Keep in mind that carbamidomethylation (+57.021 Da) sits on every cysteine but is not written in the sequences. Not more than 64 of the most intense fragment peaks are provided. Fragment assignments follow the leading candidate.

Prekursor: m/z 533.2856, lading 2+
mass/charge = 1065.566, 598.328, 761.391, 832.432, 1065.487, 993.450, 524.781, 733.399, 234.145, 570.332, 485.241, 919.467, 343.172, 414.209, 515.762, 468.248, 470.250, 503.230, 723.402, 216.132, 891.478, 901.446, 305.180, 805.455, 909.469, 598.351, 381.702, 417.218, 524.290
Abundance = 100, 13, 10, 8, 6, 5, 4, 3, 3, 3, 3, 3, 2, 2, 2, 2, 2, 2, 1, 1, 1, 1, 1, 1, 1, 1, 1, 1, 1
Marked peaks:
| m/z | ion |
|---|---|
| 234.145 | y2 |
| 305.180 | y3 |
| 468.248 | y4 |
| 723.402 | y7 |
| 909.469 | y9 |
| 343.172 | b3 |
| 414.209 | b4 |
| 485.241 | b5 |
| 598.328 | b6 |
| 761.391 | b7 |
| 832.432 | b8 |
| 919.467 | b9 |
| 216.132 | y2-H2O |
| 901.446 | b9-H2O |
| 570.332 | a6 |
| 733.399 | a7 |
| 524.290 | parent-H2O 2+ |
| 524.781 | parent-NH3 2+ |
| 1065.566 | parent |
Peptide: RADAALYASK [confident]
Modified residues: none
Formula: C46H76N14O15
Theoretical neutral mass: 1064.5615 Da
Intensity explained: 88%
Bonds covered: 8 of 9
From protein: diguanylate cyclase (dgcB, A0A0H3CAN8)
Taxon: Caulobacter vibrioides
Specificity: one end was not made by the enzyme

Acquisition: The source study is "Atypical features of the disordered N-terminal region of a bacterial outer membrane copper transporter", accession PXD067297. Species sampled: Caulobacter vibrioides NA1000. Sample conditions: strain: NA1000; medium: PYE. Digestion was done with trypsin. Spectra from timsTOF Pro.